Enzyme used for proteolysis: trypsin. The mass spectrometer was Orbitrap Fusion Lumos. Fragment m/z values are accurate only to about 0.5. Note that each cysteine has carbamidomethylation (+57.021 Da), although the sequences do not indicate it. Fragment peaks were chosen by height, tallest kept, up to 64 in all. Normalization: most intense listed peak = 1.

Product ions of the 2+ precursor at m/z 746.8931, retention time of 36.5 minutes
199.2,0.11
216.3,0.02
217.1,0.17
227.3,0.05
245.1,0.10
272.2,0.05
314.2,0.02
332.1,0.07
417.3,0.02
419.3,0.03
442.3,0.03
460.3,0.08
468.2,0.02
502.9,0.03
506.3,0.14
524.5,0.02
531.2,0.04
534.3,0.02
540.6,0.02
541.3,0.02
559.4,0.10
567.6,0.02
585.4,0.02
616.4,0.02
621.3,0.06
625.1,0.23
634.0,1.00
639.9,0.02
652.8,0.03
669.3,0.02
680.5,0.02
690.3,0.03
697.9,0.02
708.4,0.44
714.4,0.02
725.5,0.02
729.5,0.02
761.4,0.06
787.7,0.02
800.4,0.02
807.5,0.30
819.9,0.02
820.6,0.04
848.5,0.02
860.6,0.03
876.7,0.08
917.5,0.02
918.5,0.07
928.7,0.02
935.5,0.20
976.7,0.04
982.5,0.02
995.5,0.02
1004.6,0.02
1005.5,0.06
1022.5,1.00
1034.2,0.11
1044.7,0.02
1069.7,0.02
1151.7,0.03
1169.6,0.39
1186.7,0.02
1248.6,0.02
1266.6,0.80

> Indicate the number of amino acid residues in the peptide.
13 residues long.

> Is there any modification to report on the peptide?
None.

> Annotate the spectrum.
- 272.2: y2 +PR
- 419.3: y3 +F
- 506.3: y4 +S
- 621.3: y5 +D
- 708.4: y6 +S
- 807.5: y7 +V
- 935.5: y8 +Q
- 468.2: y8^2
- 1022.5: y9 +S
- 1169.6: y10 +F
- 1266.6: y11 +P
- 634.0: y11^2
- 227.3: b2 +LI
- 917.5: y8-18
- 918.5: y8-17
- 1004.6: y9-18
- 1005.5: y9-17
- 1151.7: y10-18
- 1248.6: y11-18
- 625.1: y11-18^2
- 541.3: b5-17
- 199.2: a2

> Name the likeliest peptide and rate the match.
LIPFSQVSDSFPR
Reliability: 99%

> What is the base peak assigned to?
Peak m/z 634.0 -> y11^2: the last 11 residues (PFSQVSDSFPR), charge 2+.

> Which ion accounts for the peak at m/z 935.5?
For m/z 935.5, the assignment is y8: the last 8 residues (QVSDSFPR), charge 1+.

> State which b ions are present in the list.
b2.

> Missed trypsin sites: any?
Zero missed sites.